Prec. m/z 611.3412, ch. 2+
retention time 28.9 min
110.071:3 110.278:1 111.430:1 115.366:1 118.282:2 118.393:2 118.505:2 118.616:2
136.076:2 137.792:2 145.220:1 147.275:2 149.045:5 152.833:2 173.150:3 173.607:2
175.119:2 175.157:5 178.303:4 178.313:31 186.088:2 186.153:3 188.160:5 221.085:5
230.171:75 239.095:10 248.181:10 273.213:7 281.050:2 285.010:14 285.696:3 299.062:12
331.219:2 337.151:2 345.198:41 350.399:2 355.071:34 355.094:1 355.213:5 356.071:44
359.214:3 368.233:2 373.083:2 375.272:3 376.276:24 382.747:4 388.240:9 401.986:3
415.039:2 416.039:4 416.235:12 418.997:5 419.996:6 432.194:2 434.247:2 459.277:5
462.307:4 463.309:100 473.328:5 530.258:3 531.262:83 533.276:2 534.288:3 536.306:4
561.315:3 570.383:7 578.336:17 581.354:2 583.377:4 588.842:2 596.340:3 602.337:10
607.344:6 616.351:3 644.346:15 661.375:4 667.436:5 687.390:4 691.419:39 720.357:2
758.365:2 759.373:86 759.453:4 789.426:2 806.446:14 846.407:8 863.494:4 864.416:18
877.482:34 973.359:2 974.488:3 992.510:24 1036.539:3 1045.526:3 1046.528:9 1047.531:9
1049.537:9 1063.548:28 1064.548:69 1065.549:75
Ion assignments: {"376.276": "y1 +K[+229.1629]", "463.309": "y2 +S", "578.336": "y3 +D", "691.419": "y4 +L", "806.446": "y5 +D", "877.482": "y6 +A", "345.198": "b1 +[+229.1629]-D", "416.235": "b2 +A", "531.262": "b3 +D", "644.346": "b4 +L", "759.373": "b5 +D", "846.407": "b6 +S", "561.315": "y3-NH3", "789.426": "y5-NH3", "388.240": "a2", "616.351": "a4", "602.337": "precursor-H2O(2+)", "230.171": "intact tag"}
Candidate: [+229.1629]-DADLDSK[+229.1629]
Assignment confidence: 99%
Error: +2.0 ppm; Intensity explained: 49%; Neutral mass: 1220.668 Da

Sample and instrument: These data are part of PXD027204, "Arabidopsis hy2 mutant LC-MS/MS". Biological source: Arabidopsis thaliana. The study asks how the phytochromobilin synthase gene HY2 takes part in the salt stress response of Arabidopsis. Seedlings of wild type (Col-4) and the hy2 mutant were treated with 200 mM NaCl or water (mock) for 5 h. Proteins were compared by TMT6-labelled quantitative proteomics with peptide pre-fractionation. Sample conditions: strain: Col-4; material: seedlings; genotype: wild type; medium: half-strength Murashige and Skoog, 1% sucrose, agar; fraction: 5. The enzyme used for digestion was trypsin. How were the spectra acquired? On Orbitrap Fusion Lumos, using HCD.